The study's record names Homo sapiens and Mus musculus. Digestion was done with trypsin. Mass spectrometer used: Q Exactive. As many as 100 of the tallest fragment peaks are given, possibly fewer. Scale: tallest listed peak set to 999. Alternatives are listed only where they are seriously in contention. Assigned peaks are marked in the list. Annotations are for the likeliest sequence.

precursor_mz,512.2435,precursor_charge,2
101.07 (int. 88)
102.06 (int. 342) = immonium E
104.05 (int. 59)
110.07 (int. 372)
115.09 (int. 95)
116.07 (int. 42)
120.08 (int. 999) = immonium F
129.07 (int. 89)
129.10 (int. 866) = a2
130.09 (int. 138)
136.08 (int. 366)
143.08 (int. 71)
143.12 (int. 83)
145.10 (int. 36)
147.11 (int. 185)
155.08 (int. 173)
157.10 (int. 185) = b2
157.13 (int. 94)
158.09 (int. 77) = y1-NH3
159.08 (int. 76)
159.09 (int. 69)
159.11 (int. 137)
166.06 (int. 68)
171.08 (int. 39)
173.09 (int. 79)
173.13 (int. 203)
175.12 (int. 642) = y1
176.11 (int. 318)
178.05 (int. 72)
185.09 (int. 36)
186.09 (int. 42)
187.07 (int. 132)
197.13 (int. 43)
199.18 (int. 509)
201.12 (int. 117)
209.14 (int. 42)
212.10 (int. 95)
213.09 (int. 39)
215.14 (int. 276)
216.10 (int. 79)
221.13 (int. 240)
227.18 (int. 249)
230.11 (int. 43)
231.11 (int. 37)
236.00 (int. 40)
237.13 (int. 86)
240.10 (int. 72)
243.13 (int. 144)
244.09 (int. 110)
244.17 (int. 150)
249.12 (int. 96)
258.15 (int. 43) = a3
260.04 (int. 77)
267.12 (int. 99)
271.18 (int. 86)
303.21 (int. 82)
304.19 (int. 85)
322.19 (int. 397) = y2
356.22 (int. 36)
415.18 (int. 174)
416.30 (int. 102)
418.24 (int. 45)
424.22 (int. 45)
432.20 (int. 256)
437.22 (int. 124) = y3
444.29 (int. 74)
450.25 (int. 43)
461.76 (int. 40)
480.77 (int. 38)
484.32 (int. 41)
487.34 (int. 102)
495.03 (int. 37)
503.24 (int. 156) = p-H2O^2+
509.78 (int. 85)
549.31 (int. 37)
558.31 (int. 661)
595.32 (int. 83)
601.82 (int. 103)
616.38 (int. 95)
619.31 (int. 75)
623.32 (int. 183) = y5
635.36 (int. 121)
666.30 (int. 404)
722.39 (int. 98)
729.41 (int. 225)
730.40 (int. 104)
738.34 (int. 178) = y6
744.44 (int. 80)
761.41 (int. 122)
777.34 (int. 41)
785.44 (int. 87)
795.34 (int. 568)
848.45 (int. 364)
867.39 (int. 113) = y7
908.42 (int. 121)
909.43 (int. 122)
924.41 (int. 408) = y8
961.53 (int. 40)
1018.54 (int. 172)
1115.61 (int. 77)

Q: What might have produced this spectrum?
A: {"VGEDSVDFR": "almost certain, 99%"}
Probable second peptide in the scan: IENELKEINTNQEALKR (4+, m/z 511.28): b2 243.13, y2 303.21, y3 416.30, y4 487.34, y5 616.38, y6 744.44